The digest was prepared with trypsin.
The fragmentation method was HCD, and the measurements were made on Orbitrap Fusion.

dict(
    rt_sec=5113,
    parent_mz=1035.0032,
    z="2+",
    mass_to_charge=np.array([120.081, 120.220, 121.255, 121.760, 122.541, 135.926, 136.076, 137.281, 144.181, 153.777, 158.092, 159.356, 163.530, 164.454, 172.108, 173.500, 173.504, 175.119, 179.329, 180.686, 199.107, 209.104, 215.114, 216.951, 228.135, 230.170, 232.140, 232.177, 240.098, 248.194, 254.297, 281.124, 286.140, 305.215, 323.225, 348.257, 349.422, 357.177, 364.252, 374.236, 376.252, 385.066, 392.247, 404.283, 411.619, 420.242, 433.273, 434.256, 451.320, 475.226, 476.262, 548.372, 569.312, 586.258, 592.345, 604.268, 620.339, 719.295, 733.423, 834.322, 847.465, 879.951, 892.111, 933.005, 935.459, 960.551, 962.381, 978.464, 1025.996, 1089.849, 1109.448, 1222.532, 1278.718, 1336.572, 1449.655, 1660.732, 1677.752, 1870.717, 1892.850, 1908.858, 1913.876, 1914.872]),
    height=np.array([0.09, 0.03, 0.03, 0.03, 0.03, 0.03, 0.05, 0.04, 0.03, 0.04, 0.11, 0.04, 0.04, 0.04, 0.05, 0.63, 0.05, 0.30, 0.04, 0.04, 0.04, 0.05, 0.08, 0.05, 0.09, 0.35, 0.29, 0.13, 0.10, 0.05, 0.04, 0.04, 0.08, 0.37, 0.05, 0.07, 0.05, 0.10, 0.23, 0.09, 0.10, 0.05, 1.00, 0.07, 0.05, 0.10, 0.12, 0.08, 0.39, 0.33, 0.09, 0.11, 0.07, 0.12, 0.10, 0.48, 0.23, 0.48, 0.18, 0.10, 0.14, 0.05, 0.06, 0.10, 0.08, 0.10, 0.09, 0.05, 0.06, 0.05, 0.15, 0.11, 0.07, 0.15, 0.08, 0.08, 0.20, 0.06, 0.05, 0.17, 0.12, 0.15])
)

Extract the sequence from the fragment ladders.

Neutral mass 2067.992 Da (precursor m/z 1035.0032, 2+).

The y ladder begins at 19.018 (water plus a proton) and is read from the C-terminus:
y1 175.119: +156.101 = R
y2 232.140: +57.021 = G
y 475.226: +243.086 = maybe D + Q, or E + N, or G + W; order not shown
y 604.268: +129.042 = E
y 719.295: +115.027 = D
y 834.322: +115.027 = D
y 962.381: +128.059 = Q
y 1109.448: +147.067 = F
y 1222.532: +113.084 = L/I
y 1336.572: +114.040 = N
y 1449.655: +113.083 = L/I
y 1677.752: +228.097 = maybe D + L/I, or E + V, or M + P, or N + N; order not shown
From the final y ion to the full peptide (MH+): 391.25 = S with the terminal +304.21

With a proton (1.007) as the starting point, the b ladder from the N-terminus reads:
b1 392.247: +391.240 = S with the terminal +304.21
b3 620.339: +228.092 = maybe D + L/I, or E + V, or M + P, or N + N; order not shown
b4 733.423: +113.084 = L/I
b5 847.465: +114.042 = N
b6 960.551: +113.086 = L/I

Result: (tmtpro)-S(228.092 Da)LNLFQDDE(243.086 Da)GR, incomplete where a mass is shown. L is written for L/I.

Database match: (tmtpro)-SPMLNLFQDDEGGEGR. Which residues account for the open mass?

PM accounts for the 228.092 gap (calc. 228.093).
GGE accounts for the 243.086 gap (calc. 243.086).
Peptide mass: 2067.986 Da (calculated).

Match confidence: near certain, 99%
Peak labels: 175.119: y1; 232.140: y2; 475.226: y5; 604.268: y6; 719.295: y7; 834.322: y8; 962.381: y9; 1109.448: y10; 1222.532: y11; 1336.572: y12; 1449.655: y13; 1677.752: y15; 392.247: b1; 620.339: b3; 733.423: b4; 847.465: b5; 960.551: b6; 158.092: y1-17; 215.114: y2-17; 586.258: y6-18; 1660.732: y15-17; 364.252: a1; 592.345: a3; 1025.996: prec-18^2; 228.135: int. LN; 569.312: int. PMLNL; 120.081: immonium F; 305.215: whole tag